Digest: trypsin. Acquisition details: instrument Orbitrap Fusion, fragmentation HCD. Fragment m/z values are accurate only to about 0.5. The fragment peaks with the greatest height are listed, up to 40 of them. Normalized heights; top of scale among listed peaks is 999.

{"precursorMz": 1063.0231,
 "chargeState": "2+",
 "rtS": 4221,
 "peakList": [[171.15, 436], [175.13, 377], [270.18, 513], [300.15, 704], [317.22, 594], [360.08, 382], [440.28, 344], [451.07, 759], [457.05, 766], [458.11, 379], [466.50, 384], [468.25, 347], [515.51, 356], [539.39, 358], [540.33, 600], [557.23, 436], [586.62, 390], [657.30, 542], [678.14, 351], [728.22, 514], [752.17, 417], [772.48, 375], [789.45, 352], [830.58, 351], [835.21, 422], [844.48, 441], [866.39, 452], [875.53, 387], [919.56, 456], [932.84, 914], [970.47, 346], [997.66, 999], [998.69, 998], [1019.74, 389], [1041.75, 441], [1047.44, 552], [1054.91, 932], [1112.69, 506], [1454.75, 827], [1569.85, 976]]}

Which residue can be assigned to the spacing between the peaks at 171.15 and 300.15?
The residue mass of glutamate (E) is 129.04, which matches the gap of 129.00.

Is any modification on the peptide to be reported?
No, nothing to report.

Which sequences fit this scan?
GLEASVDPEDDPATAAAVVAAR
Confidence: near certain, 99%

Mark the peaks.
* 175.13 = y(1)+
* 317.22 = y(3)+
* 515.51 = y(5)+
* 586.62 = y(6)+
* 657.30 = y(7)+
* 728.22 = y(8)+
* 997.66 = y(11)+
* 1112.69 = y(12)+
* 171.15 = b(2)+
* 300.15 = b(3)+
* 557.23 = b(6)+
* 440.28 = b(5)-H2O+
* 539.39 = b(6)-H2O+

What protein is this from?
ABC-type multidrug transport system ATPase and permease components-like protein (Mchl_4922, B7KSL9), residues 498 to 519.

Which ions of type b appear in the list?
b2, b3 and b6.

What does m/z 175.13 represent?
The peak at m/z 175.13 belongs to y(1)+, i.e. the last residue (R), charge 1+.